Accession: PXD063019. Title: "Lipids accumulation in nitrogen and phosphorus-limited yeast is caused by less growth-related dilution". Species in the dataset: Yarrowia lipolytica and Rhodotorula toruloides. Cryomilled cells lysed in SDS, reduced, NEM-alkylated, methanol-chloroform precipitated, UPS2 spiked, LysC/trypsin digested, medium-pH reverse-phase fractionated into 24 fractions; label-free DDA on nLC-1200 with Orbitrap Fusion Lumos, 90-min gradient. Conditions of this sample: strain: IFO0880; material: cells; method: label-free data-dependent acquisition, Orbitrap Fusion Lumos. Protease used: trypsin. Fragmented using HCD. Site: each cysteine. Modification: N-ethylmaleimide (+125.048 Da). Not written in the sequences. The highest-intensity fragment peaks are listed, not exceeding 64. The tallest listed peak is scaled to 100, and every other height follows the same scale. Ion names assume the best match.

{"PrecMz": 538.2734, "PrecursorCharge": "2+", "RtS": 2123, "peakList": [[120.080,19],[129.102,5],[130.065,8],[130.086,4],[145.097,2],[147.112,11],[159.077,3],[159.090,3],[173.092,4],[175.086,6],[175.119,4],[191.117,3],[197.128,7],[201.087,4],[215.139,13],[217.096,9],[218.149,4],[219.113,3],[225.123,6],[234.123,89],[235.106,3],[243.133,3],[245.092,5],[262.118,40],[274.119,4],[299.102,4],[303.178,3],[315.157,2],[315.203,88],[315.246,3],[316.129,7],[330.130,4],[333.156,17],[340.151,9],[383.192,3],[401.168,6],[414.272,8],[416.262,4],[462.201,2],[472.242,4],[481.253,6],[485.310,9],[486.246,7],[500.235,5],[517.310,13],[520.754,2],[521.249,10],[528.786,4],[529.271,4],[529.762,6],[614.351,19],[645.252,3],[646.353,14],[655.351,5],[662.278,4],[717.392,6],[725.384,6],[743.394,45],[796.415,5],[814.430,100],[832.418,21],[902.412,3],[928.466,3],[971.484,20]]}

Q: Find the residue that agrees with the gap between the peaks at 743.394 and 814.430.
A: Difference 71.036, in line with alanine (A) (residue mass 71.037).

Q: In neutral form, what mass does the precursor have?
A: Take the m/z, subtract 1.00728, multiply what remains by 2, and you get 1074.532 Da.

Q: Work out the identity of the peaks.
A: 120.080 (imm F) | 129.102 (y1-H2O) | 130.086 (y1-NH3) | 147.112 (y1) | 173.092 (internal AE-CO) | 191.117 (internal FA-CO) | 197.128 (internal VP) | 201.087 (internal AE) | 218.149 (y2) | 219.113 (internal FA) | 234.123 (a2) | 245.092 (b2-NH3) | 262.118 (b2) | 315.203 (y3) | 316.129 (b3-NH3) | 330.130 (internal AEE) | 333.156 (b3) | 401.168 (internal AEEA) | 414.272 (y4) | 462.201 (b4) | 481.253 (y9++) | 485.310 (y5) | 529.271 (precursor-H2O++) | 529.762 (precursor-NH3++) | 614.351 (y6) | 645.252 (b6-NH3) | 662.278 (b6) | 725.384 (y7-H2O) | 743.394 (y7) | 796.415 (y8-H2O) | 814.430 (y8)

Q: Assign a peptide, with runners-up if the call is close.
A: NFAEEAVPAK (confidence 0.99)

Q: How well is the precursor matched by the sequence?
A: We calculate m/z 538.2746, so the error is -2.2 ppm.

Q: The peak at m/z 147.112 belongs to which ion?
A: The identity of the m/z 147.112 peak is y1: the last residue (K), charge 1+.